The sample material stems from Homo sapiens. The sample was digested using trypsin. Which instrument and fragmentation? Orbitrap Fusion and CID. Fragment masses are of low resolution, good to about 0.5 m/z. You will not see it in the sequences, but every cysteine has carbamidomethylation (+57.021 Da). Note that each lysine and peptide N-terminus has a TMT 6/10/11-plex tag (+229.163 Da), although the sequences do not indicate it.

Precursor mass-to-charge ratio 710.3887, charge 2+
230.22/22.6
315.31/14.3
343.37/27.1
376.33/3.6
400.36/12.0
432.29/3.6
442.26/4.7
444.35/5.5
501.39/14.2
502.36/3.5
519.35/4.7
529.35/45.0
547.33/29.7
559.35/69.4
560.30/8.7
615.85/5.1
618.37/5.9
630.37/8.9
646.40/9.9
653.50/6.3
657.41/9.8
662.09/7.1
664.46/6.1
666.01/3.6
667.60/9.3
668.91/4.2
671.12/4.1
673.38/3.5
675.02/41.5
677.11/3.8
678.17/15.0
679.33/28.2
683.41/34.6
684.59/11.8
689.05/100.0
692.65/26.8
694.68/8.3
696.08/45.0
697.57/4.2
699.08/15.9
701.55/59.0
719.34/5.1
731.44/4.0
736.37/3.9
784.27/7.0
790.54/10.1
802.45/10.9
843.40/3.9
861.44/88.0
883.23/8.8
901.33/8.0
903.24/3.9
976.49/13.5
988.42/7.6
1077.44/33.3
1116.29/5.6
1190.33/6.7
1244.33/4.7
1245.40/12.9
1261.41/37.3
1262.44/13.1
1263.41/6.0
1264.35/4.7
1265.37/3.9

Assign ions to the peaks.
432.29 y4+ | 519.35 y5+ | 618.37 y6+ | 719.34 y7+ | 790.54 y8+ | 861.44 y9+ | 976.49 y10+ | 1077.44 y11+ | 343.37 b1+ | 444.35 b2+ | 559.35 b3+ | 630.37 b4+ | 802.45 b6+ | 988.42 b8+ | 843.40 y9-H2O+ | 683.41 b5-H2O+ | 315.31 a1+ | 673.38 a5+ | 701.55 prec-H2O++ | 560.30 b3+ iso1 | 684.59 b5-H2O+ iso1

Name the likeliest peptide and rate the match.
LTDAATVSGAER
Confidence: confident